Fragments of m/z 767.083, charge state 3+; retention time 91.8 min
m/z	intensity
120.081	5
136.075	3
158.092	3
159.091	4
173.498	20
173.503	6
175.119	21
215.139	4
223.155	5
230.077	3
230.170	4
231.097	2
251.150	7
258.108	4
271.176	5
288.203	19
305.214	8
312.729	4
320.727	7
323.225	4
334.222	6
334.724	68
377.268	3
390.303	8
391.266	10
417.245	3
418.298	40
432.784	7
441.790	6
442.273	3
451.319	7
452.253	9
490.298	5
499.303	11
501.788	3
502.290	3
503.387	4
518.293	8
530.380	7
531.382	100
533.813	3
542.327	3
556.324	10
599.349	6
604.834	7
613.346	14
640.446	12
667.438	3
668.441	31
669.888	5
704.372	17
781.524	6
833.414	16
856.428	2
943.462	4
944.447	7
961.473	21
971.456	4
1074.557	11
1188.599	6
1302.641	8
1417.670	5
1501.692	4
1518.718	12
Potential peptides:
* [+304.2071]-LLHITDNNLQEWTEIR, 0.99
Formula: C96[13C]7H164N26[15N]2O31
Theoretical neutral mass: 2298.2293 Da
Intensity explained: 83%
Bond coverage: 15 of 15
Source protein: Tubulin-specific chaperone cofactor E-like protein (Tbcel, Q5PQJ7)
Position in protein: 178-193
Taxon: Rattus norvegicus
Residues whose order the peaks leave open: none
Fragment annotation: 158.092 = y1-NH3, 159.091 = immonium W, 175.119 = y1, 215.139 = int(IT), 223.155 = int(LH-CO), 230.077 = int(DN), 231.097 = int(TE), 251.150 = int(LH), 258.108 = int(QE), 271.176 = y2-NH3, 288.203 = y2, 305.214 = intact tag, 334.724 = b3++, 390.303 = a1, 391.266 = b4++, 417.245 = y3, 418.298 = b1, 432.784 = b5-H2O++, 441.790 = b5++, 490.298 = b6-H2O++, 499.303 = b6++, 503.387 = a2, 518.293 = y4, 531.382 = b2, 556.324 = b7++, 604.834 = b8-NH3++, 613.346 = b8++, 640.446 = a3, 668.441 = b3, 669.888 = b9++, 704.372 = y5, 781.524 = b4, 833.414 = y6, 943.462 = y7-H2O, 944.447 = y7-NH3, 961.473 = y7, 1074.557 = y8, 1188.599 = y9, 1302.641 = y10, 1417.670 = y11, 1501.692 = y12-NH3, 1518.718 = y12

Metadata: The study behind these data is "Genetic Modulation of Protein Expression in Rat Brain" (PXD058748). The specimen is from Rattus norvegicus. Proteolytic enzyme: trypsin. The fragmentation method was HCD, and the measurements were made on Orbitrap Fusion.